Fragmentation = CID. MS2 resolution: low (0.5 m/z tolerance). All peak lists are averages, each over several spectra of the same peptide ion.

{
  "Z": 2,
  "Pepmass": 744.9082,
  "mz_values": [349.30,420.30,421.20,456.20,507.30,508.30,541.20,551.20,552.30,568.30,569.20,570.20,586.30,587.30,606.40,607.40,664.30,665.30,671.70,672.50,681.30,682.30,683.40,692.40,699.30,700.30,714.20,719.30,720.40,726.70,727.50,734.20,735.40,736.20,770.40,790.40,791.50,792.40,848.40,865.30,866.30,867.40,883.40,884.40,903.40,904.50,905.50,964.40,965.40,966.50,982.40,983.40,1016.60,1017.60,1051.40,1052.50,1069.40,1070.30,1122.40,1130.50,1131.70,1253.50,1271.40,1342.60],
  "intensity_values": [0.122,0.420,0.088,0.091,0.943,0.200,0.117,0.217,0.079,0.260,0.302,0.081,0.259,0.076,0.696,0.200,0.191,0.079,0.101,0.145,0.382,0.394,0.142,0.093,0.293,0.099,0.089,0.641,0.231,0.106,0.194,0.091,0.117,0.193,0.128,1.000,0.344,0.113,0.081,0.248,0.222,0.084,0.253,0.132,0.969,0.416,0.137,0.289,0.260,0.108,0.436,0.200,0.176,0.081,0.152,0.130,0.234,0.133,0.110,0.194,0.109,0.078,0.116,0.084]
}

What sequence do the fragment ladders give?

Precursor record: m/z 744.9082 | charge 2+ | neutral mass 1487.802 Da.

Reading the y ions from the C-terminus, with water plus a proton (19.018) as the start:
y? 349.30: +330.28 = an unassigned stretch
y? 420.30: +71.00 = A
y? 507.30: +87.00 = S
y? 606.40: +99.10 = V
y? 719.30: +112.90 = L/I
y? 790.40: +71.10 = A
y? 903.40: +113.00 = L/I
y? 1016.60: +113.20 = L/I
y? 1130.50: +113.90 = N
From the end of the y ladder to the whole peptide (MH+): 358.31 = an unassigned stretch

b ions, from the N-terminus, starting at a proton (1.007):
b? 586.30: +585.29 = an unassigned stretch
b? 699.30: +113.00 = L/I
b? 770.40: +71.10 = A
b? 883.40: +113.00 = L/I
b? 982.40: +99.00 = V
b? 1069.40: +87.00 = S
b? 1342.60: +273.20 = a gap that fits S + W (order open)
Last b ion to MH+ minus water: 128.20 = K/Q

From b 1342.60, y 349.30 and the neutral mass: 202.08 = a gap that fits A + M, or C + V, or D + S, or T + T (order open)

From these steps alone: {358.31}NLLALVSA{202.08}(K/Q). Any L could be I.

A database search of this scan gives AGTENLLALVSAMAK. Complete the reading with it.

358.31: AGTE, 358.149 by calculation
202.08: MA, 202.078 by calculation
Peptide mass: 1487.802 Da (calculated).

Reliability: confident
Matched peaks:
m/z 790.40: y8+
m/z 903.40: y9+
m/z 507.30: y5+
m/z 606.40: y6+
m/z 719.30: y7+
m/z 982.40: b10+
m/z 420.30: y4+
m/z 904.50: y9+ 13C
m/z 682.30: b7-NH3+
m/z 681.30: b7-H2O+ or y13++
m/z 791.50: y8+ 13C
m/z 569.20: b6-NH3+
m/z 699.30: b7+
m/z 964.40: b10-H2O+
m/z 568.30: b6-H2O+
m/z 586.30: b6+
m/z 883.40: b9+
m/z 865.30: b9-H2O+
m/z 1069.40: b11+
m/z 720.40: y7+ 13C
m/z 508.30: y5+ 13C
m/z 983.40: b10+ 13C
m/z 607.40: y6+ 13C
m/z 1130.50: y11+
m/z 1016.60: y10+
m/z 1051.40: b11-H2O+
m/z 683.40: b7-NH3+ 13C
m/z 1070.30: b11+ 13C
m/z 884.40: b9+ 13C
m/z 770.40: b8+
m/z 349.30: y3+
m/z 1131.70: y11+ 13C
m/z 700.30: b7+ 13C
m/z 456.20: b5-NH3+
m/z 421.20: y4+ 13C
m/z 1342.60: b14+
m/z 570.20: b6-NH3+ 13C
m/z 1017.60: y10+ 13C
m/z 1253.50: b13-H2O+
m/z 587.30: b6+ 13C